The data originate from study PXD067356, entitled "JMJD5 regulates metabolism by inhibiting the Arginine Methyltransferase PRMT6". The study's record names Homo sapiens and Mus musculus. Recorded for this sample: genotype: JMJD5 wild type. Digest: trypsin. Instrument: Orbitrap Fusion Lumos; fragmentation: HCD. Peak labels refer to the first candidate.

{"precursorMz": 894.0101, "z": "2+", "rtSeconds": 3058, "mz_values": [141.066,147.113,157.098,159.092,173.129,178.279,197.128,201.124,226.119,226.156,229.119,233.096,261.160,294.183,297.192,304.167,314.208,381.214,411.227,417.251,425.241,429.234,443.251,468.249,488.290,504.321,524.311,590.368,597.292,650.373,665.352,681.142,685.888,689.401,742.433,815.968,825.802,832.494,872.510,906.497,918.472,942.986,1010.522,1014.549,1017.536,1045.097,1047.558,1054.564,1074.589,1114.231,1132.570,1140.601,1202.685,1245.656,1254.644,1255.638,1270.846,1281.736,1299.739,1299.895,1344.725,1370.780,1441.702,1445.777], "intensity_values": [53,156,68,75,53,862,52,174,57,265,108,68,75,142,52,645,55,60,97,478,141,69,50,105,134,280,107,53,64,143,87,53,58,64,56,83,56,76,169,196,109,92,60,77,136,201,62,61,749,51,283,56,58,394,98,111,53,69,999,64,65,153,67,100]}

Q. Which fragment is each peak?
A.
- y1 +K, 147.113
- y2 +F, 294.183
- y3 +S, 381.214
- y4 +S, 468.249
- y5 +E, 597.292
- y8 +PVL, 906.497
- y10 +PA, 1074.589
- y11 +K, 1202.685
- y12 +P, 1299.739
- y12^2, 650.373
- y13 +A, 1370.780
- y13^2, 685.888
- y14^2 +L, 742.433
- y15^2 +F, 815.968
- b1 +[Carbamyl]-L, 157.098
- b2 +F, 304.167
- b3 +L, 417.251
- b4 +A, 488.290
- y12-18, 1281.736
- int. PV, 197.128
- int. PK, 226.156
- int. FL, 261.160
- int. APK, 297.192
- int. VLES, 429.234
- int. PKPAPV, 590.368

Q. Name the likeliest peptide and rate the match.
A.
- [Carbamyl]-LFLAPKPAPVLESSFK (90%)